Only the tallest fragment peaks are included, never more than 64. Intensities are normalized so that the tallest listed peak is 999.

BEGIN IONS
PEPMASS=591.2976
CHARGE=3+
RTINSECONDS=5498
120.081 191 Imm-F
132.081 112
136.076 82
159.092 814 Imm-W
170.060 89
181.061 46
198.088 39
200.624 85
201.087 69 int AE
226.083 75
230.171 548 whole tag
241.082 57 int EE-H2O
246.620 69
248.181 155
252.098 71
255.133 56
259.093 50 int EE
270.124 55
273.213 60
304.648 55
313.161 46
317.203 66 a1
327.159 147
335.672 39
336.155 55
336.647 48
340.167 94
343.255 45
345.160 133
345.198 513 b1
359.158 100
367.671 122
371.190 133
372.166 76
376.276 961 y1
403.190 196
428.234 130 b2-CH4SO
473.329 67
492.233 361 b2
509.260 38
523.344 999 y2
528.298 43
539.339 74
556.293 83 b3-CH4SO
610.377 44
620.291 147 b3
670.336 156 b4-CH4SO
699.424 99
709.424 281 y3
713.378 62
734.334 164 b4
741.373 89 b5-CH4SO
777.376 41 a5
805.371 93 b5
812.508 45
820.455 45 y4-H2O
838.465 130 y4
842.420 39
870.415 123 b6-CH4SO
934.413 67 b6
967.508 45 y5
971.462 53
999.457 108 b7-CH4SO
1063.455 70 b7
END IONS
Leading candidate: [+229.1629]-N[+0.9840]M[+15.9949]QNAEEWFK[+229.1629] (prob. 99%)
Modified residues: a TMT 6/10/11-plex tag on the N-terminus, deamidation on N1, oxidation on M2 and a TMT 6/10/11-plex tag on K10; Chemical formula: C73[13C]8H120N16[15N]2O24S; Monoisotopic mass: 1770.8653 Da; Precursor error: +3.2 ppm; Bonds covered: 9 of 9; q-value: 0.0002

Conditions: Material from Mus musculus was analysed. Mouse model of Parkinson disease expressing A53T alpha-synuclein was compared with the same model carrying a mild mitochondrial protein import clogger (Ant1 mutant). Detergent-insoluble fractions of spinal cord were analysed by TMT proteomics to find co-aggregating mitochondrial proteins. Digestion enzyme: trypsin. The experiment used Orbitrap Fusion Lumos as its mass spectrometer.